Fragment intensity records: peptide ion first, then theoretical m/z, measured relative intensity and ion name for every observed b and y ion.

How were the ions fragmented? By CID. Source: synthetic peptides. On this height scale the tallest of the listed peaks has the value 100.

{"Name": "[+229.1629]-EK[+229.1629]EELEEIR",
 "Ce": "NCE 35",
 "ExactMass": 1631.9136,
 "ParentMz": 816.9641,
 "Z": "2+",
 "data": [[273.648,2.00,"y4^2"],[288.203,32.01,"y2"],[359.213,3.00,"b1"],[417.246,12.00,"y3"],[487.782,6.00,"b4^2"],[544.324,5.00,"b5^2"],[546.288,2.00,"y4"],[608.845,10.00,"b6^2"],[637.861,32.01,"y8^2"],[659.372,37.99,"y5"],[673.366,35.01,"b7^2"],[716.471,9.00,"b2"],[729.908,26.00,"b8^2"],[788.415,25.00,"y6"],[845.513,16.00,"b3"],[917.457,6.00,"y7"],[974.556,25.00,"b4"],[1087.640,7.00,"b5"],[1216.682,32.01,"b6"],[1274.715,8.00,"y8"],[1345.725,100.00,"b7"],[1458.809,27.00,"b8"]]}

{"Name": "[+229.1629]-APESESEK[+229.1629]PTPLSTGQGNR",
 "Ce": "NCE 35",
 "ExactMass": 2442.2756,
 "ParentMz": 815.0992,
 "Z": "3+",
 "data": [[301.207,17.00,"b1"],[346.183,1.00,"y3"],[465.244,2.00,"y9^2"],[527.303,8.00,"b3"],[531.263,4.00,"y5"],[614.335,4.00,"b4"],[632.311,4.00,"y6"],[658.859,58.01,"b8^2"],[707.385,3.00,"b9^2"],[719.343,13.00,"y7"],[743.377,56.98,"b5"],[757.909,24.00,"b10^2"],[807.444,5.00,"y13^2"],[830.409,3.00,"b6"],[832.427,2.00,"y8"],[850.960,29.00,"y14^2"],[862.977,10.00,"b12^2"],[906.493,4.00,"b13^2"],[915.481,1.00,"y15^2"],[929.480,25.00,"y9"],[957.017,4.00,"b14^2"],[959.452,42.99,"b7"],[985.528,5.00,"b15^2"],[1023.519,1.00,"y17^2"],[1030.528,4.00,"y10"],[1049.557,6.00,"b16^2"],[1072.045,100.00,"y18^2"],[1078.068,4.00,"b17^2"],[1127.580,41.99,"y11"],[1135.089,15.00,"b18^2"],[1316.710,2.00,"b8"]]}

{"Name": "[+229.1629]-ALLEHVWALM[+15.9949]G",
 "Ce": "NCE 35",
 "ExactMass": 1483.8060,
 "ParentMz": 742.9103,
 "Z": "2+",
 "data": [[223.075,1.00,"y2"],[336.159,4.00,"y3"],[397.242,9.00,"b5^2"],[407.196,2.00,"y4"],[414.291,1.00,"b2"],[446.776,12.00,"b6^2"],[527.375,3.00,"b3"],[539.816,14.00,"b7^2"],[575.335,100.00,"b8^2"],[593.275,12.00,"y5"],[631.877,56.98,"b9^2"],[656.418,7.00,"b4"],[692.344,4.00,"y6"],[705.394,71.00,"b10^2"],[793.477,12.00,"b5"],[829.403,3.00,"y7"],[892.545,25.00,"b6"],[958.445,1.00,"y8"],[1078.625,13.00,"b7"],[1149.662,10.00,"b8"],[1262.746,4.00,"b9"]]}

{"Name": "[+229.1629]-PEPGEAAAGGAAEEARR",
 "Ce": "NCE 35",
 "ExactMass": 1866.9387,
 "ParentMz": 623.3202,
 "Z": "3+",
 "data": [[175.119,1.00,"y1"],[201.632,5.00,"y3^2"],[266.154,7.00,"y4^2"],[331.220,2.00,"y2"],[366.193,2.00,"y6^2"],[402.257,4.00,"y3"],[430.223,5.00,"y8^2"],[456.266,37.99,"b2"],[458.733,7.00,"y9^2"],[494.252,4.00,"y10^2"],[529.771,4.00,"y11^2"],[531.300,5.00,"y4"],[553.318,1.00,"b3"],[565.289,35.01,"y12^2"],[610.340,4.00,"b4"],[658.321,1.00,"y14^2"],[660.342,3.00,"y5"],[706.847,100.00,"y15^2"],[731.379,4.00,"y6"],[739.382,33.01,"b5"],[771.369,4.00,"y16^2"],[802.417,2.00,"y7"],[810.419,23.00,"b6"],[847.421,66.99,"b16^2"],[859.438,3.00,"y8"],[881.457,15.00,"b7"],[916.460,5.00,"y9"],[952.494,6.00,"b8"],[987.497,2.00,"y10"],[1009.515,3.00,"b9"],[1066.537,3.00,"b10"],[1137.574,2.00,"b11"],[1337.653,3.00,"b13"],[1466.696,3.00,"b14"]]}

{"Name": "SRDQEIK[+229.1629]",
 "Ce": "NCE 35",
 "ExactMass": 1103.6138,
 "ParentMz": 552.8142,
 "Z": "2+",
 "data": [[244.140,18.99,"b2"],[359.167,71.00,"b3"],[373.734,1.00,"y4^2"],[376.276,100.00,"y1"],[431.248,2.00,"y5^2"],[487.226,16.00,"b4"],[489.360,97.02,"y2"],[509.298,14.00,"y6^2"],[616.269,43.99,"b5"],[618.402,30.00,"y3"],[729.353,45.00,"b6"],[746.461,77.00,"y4"],[861.488,50.98,"y5"]]}